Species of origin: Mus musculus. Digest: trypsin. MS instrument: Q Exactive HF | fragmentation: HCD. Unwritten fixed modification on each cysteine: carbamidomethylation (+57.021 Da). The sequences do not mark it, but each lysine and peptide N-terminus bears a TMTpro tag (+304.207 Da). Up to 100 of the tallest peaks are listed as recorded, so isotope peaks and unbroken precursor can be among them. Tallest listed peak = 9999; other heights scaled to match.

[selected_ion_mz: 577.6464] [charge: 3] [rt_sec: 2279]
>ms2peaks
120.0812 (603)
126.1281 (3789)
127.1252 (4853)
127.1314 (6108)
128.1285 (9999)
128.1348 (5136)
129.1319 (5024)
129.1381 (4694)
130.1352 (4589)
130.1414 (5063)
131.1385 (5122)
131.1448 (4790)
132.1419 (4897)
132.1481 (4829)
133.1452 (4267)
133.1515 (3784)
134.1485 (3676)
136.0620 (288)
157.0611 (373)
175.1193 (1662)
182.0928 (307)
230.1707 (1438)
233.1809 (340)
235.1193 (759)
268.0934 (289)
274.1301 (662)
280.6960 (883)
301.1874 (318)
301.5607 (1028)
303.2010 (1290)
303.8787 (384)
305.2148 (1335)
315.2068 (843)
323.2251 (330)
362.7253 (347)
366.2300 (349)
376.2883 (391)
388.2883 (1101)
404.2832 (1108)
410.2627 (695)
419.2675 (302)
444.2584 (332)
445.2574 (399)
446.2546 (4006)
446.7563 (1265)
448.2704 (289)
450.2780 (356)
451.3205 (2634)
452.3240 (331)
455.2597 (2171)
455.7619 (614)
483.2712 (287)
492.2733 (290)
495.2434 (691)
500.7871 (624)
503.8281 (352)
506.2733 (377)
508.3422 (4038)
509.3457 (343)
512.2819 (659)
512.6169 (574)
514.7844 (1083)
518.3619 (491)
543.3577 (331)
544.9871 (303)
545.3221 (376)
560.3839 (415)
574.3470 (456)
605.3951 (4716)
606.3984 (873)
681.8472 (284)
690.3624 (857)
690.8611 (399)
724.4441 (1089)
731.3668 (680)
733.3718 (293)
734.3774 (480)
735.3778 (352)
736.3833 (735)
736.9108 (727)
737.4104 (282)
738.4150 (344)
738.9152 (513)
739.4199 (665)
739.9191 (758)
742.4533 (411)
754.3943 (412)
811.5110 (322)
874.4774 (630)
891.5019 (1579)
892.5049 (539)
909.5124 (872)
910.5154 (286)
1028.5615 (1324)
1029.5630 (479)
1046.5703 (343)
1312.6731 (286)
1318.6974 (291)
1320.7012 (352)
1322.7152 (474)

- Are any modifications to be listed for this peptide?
  Yes, record phosphorylation on S3.

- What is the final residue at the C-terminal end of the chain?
  The residue is lysine (K).

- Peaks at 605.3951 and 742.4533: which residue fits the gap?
  The peaks are 137.0582 apart, matching histidine (H) with residue mass 137.0589.

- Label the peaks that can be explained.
  y1+ +K = 451.32 | y2+ +G = 508.34 | y3+ +P = 605.40 | y3++ = 303.20 | y4+ +H = 742.45 | b1+ +V = 404.28 | b2+ +R = 560.38 | b2++ = 280.70 | b5++ +S[+79.9663]FD = 495.24 | y4-H2O+ = 724.44 | b2-NH3+ = 543.36 | b3-H3PO4++ = 315.21 | b5-H3PO4+ = 891.50 | b5-H3PO4++ = 446.25 | b6-H3PO4+ = 1028.56 | b6-H3PO4++ = 514.78 | a1+ = 376.29 | precursor-H3PO4+++ = 544.99 | int(HP) = 235.12 | imm F = 120.08 | whole tag = 305.21 | tag reporter = 126.13 | tag reporter = 127.13 | tag reporter = 127.13 | tag reporter = 128.13 | tag reporter = 128.13 | tag reporter = 129.13 | tag reporter = 129.14 | tag reporter = 130.14 | tag reporter = 130.14 | tag reporter = 131.14 | tag reporter = 131.14 | tag reporter = 132.14 | tag reporter = 132.15 | tag reporter = 133.15 | tag reporter = 133.15 | tag reporter = 134.15 | b5-H3PO4++ M+1 = 446.76 | y1+ M+1 = 452.32 | y2+ M+1 = 509.35 | precursor-H3PO4+++ M+1 = 545.32 | y3+ M+1 = 606.40 | b5-H3PO4+ M+1 = 892.50 | b6-H3PO4+ M+1 = 1029.56

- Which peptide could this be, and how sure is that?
  VRS[+79.9663]FDHPGK 99%

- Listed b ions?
  b1, b2 and b5.

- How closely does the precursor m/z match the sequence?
  We calculate m/z 577.6460, so the error is +0.7 ppm.

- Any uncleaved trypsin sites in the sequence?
  1, namely after R2.